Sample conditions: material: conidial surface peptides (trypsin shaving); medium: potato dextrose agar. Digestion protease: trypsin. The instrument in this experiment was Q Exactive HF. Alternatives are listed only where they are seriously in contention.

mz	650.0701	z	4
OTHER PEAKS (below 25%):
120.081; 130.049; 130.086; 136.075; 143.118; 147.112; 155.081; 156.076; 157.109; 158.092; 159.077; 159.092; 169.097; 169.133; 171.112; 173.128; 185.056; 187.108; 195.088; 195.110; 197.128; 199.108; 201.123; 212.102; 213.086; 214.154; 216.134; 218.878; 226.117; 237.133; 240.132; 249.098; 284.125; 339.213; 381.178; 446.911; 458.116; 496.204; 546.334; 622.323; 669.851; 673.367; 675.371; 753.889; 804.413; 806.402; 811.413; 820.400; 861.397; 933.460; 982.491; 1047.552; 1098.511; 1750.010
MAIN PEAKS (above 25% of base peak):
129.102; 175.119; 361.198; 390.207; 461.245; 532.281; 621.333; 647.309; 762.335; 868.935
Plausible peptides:
- RKIEEATRGAEPPADDVDDAAGASR (0.90)
Modified residues: none
Theoretical neutral mass: 2596.2477 Da
Precursor mass error: +1.4 ppm
Explained intensity: 41%
Bond coverage: 10 of 24
Protein match: Small glutamine-rich tetratricopeptide repeat-containing protein 2 (ALT_8260, A0AAN5YHK8)
Location: 219-243
Measured neutral mass: 2596.251 Da
Order not shown by the fragments: R1-E11, P13-D15, G22-S24
Labelled peaks: y1-H2O 157.109; y1-NH3 158.092; y1 175.119; int(PAD) 284.125; int(PPAD) 381.178; y4 390.207; b12+++ 446.911; y5 461.245; int(PPADD) 496.204; y6 532.281; b11++ 621.333; y7 647.309; b12++ 669.851; y8 762.335; b15++ 811.413; y9 861.397; b16++ 868.935